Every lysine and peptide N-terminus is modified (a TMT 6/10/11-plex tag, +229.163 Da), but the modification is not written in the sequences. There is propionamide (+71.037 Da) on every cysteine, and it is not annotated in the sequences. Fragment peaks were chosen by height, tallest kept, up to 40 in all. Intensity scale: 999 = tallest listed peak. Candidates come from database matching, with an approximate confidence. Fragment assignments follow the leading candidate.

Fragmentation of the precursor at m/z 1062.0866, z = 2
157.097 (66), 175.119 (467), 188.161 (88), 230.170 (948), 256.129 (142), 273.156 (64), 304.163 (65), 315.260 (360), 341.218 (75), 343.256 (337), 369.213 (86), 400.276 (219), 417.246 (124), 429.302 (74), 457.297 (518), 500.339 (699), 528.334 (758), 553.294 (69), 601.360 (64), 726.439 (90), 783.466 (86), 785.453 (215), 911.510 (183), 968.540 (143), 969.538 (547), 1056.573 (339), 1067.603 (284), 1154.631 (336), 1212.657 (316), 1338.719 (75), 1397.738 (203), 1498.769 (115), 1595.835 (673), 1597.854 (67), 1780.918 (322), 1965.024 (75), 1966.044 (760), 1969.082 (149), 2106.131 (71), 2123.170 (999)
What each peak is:
internal GV 157.097
y1 175.119
cleaved tag 230.170
internal PTG 256.129
y2 304.163
a1 315.260
b1 343.256
internal PSAI 369.213
b2 400.276
y3 417.246
a3 429.302
b3 457.297
a4 500.339
b4 528.334
internal PSPSAI 553.294
y5 601.360
b6 726.439
b7 783.466
y7 785.453
b8 911.510
b9 968.540
y9 969.538
y10 1056.573
b10 1067.603
b11 1154.631
y12 1212.657
b13 1338.719
y14 1397.738
y15 1498.769
y16 1595.835
y19 1780.918
precursor 2123.170
Assignment: LGGAPTGQGVSPSPSAILER (prob. 0.99)
Theoretical neutral mass: 2122.1585 Da | Share of listed intensity explained: 88% | Cleavages seen: 16 of 19 | Protein: SRC kinase signaling inhibitor 1 (Srcin1, Q9QWI6) | Location: 420-439 | Protein's organism: Mus musculus | Measured neutral mass: 2122.159 Da

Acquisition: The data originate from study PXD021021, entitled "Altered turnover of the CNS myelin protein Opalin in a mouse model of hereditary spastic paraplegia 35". The sample under study is from Mus musculus. The proteins were cleaved with trypsin. Acquisition was done on LTQ Orbitrap Velos. Charge deconvolution was applied to those fragments whose charge was readable.